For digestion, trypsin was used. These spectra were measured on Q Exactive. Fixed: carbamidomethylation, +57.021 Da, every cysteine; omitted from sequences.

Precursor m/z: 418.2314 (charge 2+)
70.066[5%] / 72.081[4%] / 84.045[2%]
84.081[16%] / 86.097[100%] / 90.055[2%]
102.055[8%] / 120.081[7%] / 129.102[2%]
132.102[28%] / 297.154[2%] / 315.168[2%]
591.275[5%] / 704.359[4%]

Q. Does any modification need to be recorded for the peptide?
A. No, none.

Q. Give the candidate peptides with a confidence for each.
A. KGEFELL (0.95)

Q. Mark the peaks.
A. 132.10 y1; 315.17 b3; 591.28 b5; 704.36 b6; 297.15 b3-H2O; 84.05 immonium E-H2O; 84.08 immonium K-NH3; 86.10 immonium L/I; 102.06 immonium E; 120.08 immonium F

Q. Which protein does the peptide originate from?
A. Periplasmic beta-glucosidase (bglX, P33363), residues 759 to 765.